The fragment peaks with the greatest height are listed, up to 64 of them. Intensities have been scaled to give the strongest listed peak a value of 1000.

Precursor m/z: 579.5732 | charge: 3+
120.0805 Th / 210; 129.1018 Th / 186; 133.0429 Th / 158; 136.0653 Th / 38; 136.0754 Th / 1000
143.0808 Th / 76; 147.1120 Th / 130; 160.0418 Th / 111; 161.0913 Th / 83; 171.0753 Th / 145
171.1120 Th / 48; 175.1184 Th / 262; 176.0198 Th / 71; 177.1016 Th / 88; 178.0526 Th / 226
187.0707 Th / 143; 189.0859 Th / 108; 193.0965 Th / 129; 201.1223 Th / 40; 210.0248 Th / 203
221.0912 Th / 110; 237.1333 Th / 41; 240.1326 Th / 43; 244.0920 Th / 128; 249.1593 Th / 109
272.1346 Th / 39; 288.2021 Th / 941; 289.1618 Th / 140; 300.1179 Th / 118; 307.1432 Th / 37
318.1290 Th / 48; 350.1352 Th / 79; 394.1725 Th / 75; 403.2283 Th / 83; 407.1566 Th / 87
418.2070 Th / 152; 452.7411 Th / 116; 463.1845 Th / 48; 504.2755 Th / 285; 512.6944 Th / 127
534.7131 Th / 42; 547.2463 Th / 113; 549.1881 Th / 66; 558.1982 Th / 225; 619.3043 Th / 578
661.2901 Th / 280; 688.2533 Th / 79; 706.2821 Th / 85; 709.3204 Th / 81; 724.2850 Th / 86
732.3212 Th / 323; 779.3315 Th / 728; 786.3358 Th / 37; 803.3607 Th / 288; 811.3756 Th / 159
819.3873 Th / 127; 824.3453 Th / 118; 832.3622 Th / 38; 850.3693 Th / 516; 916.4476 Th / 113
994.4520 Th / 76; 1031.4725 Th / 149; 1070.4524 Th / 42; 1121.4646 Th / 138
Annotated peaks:
immonium C(cam): 133.0429
immonium Y: 136.0754
a2: 161.0913
b2-H2O: 171.0753
y1: 175.1184
internal GE: 187.0707
b2: 189.0859
internal YG-CO: 193.0965
internal YG: 221.0912
internal GEG: 244.0920
y2: 288.2021
b3-H2O: 300.1179
b3: 318.1290
internal EYG: 350.1352
y3: 403.2283
internal YGEG: 407.1566
b4-H2O: 463.1845
y4: 504.2755
y5: 619.3043
y6: 779.3315
y7-H2O: 832.3622
y7: 850.3693
y9: 1070.4524
Peptide: STEYGEGYAC(cam)DTDLR - almost certain
Modified residues: carbamidomethylation on C10; Formula: C71H105N19O30S; Precursor mass error: -1.0 ppm; Share of listed intensity explained: 54%; Observed mass: 1735.698 Da; Stretches of unproven order: S1-T2, Y4-E6, G7-Y8
Probably mixed in: IGFEEKDIAANEENR/3 at m/z 578.95, with b2 171.1120, y2 289.1618, y4 547.2463, y5 661.2901, y6 732.3212, y7 803.3607, b7 819.3873, y8 916.4476, y9 1031.4725

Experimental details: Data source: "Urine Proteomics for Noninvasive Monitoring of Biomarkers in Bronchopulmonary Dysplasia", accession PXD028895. In terms of species, the sample is from Homo sapiens. Experimental condition: material: urine; time: within 72 hours of birth; extract: MStern Blotting tryptic digest. The peptides result from digestion with trypsin. Fragmentation was carried out by HCD, with Q Exactive as the instrument.